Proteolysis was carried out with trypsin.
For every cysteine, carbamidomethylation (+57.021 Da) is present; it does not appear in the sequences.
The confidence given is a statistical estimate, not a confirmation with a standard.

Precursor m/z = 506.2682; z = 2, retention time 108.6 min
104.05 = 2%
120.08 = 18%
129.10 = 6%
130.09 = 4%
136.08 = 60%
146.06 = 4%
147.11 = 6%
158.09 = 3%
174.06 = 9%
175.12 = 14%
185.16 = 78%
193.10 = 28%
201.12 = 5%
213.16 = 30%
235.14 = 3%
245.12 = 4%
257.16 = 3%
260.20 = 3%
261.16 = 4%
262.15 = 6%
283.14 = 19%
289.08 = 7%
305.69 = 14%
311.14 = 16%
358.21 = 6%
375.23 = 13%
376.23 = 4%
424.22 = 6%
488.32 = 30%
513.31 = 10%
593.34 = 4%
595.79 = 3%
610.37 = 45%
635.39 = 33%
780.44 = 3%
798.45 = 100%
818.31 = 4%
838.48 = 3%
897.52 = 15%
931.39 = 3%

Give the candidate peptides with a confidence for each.
(ac)-MDIPPLAGR
Certainty: 99%
Not ruled out: none found

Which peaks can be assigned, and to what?
imm. M = 104.05, a1 = 146.06, y1-17 = 158.09, b1 = 174.06, y1 = 175.12, y5^2+ = 257.16, b2 = 289.08, y6^2+ = 305.69, y5 = 513.31, y6-17 = 593.34, y6 = 610.37, y8 = 838.48
Apparently also in the isolation window: IVYFILSR, 2+, precursor 505.81. Ions: b2 = 213.16, y2 = 262.15, y3 = 375.23, y4 = 488.32, y5 = 635.39, y6 = 798.45, y7 = 897.52